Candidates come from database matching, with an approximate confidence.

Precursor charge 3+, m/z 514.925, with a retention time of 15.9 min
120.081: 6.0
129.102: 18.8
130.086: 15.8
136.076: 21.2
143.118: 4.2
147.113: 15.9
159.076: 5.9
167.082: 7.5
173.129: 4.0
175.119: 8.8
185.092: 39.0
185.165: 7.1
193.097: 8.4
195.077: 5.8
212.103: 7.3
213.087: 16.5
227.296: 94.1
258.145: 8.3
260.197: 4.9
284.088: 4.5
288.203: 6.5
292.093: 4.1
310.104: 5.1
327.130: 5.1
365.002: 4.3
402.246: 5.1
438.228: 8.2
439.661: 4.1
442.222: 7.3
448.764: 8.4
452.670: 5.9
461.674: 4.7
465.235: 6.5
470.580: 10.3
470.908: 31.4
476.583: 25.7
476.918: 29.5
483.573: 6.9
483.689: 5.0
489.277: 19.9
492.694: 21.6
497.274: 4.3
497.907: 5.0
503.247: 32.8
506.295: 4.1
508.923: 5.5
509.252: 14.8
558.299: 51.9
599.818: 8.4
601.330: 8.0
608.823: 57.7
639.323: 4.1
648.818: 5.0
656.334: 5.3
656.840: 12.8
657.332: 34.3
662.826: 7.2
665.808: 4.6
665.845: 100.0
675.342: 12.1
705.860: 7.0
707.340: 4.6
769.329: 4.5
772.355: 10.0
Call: DPNTGRLNGESNLR
Conf.: 0.99
Could also be: none found
Modifications: none; Calculated monoisotopic mass: 1541.7546 Da; Share of listed intensity explained: 53%; Cleavages seen: 9 of 13; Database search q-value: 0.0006; Neutral mass: 1541.753 Da; Order not fixed by the main ion series: G5-N8, G9-E10
What each peak is:
175.119: y1
288.203: y2
402.246: y3
489.277: y4
675.342: y6
558.299: y10++
608.823: y11++
665.845: y12++
476.583: y13+++
213.087: b2
327.130: b3
657.332: y6-H2O
772.355: y7-NH3
599.818: y11-H2O++
656.840: y12-H2O++
705.860: y13-NH3++
195.077: b2-H2O
310.104: b3-NH3
185.092: a2
508.923: precursor-H2O+++
509.252: precursor-NH3+++
159.076: int TG
212.103: int PN
476.918: y13+++ iso1

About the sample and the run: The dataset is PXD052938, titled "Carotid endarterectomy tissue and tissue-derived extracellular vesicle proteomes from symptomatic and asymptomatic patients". The sample was obtained from Homo sapiens. Carotid endarterectomy specimens from symptomatic and asymptomatic patients were dissected into the maximally diseased plaque zone and adjacent marginal zones. Extracellular vesicles were isolated from each region and profiled by label-free proteomics alongside a subset of intact tissues. The aim is to see how the plaque vesicle proteome differs by symptom status and tissue region. The digestion used trypsin. Which instrument and fragmentation? Orbitrap Exploris 480 and HCD.